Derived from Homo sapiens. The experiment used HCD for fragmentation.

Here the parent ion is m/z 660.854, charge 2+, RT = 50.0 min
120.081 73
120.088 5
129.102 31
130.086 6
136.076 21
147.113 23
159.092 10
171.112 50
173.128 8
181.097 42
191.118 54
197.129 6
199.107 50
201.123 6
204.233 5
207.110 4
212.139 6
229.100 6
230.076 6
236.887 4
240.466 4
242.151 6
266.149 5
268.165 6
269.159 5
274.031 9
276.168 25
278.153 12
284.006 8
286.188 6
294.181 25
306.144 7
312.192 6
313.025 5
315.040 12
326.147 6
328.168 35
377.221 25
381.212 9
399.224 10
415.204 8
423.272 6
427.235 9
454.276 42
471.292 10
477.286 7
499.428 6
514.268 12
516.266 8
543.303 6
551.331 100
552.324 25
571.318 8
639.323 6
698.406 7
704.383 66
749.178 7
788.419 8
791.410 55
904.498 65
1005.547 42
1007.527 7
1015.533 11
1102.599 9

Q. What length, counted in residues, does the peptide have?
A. Its length is 12 residues.

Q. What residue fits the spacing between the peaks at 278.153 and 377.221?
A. The interval measures 99.068 and matches valine (V), residue mass 99.068.

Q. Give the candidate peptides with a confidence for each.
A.
- AFPTLSPMVVMK (confidence 99%)

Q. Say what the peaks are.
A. y1 +K = 147.113; y2 +M = 278.153; y3 +V = 377.221; y6 +PMV = 704.383; y7 +S = 791.410; y8 +L = 904.498; y9 +T = 1005.547; y10 +P = 1102.599; y1-H2O = 129.102; y1-NH3 = 130.086; a2 = 191.118; int PTL-H2O = 294.181; int PTL = 312.192; int PMV = 328.168; int PTLS = 399.224; int SPMV = 415.204; int PMVV = 427.235; immonium F = 120.081

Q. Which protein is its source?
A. CLOCK-interacting pacemaker (CIPC, Q9C0C6), residues 85 to 96.

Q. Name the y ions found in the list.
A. y1, y2, y3, y6, y7, y8, y9 and y10.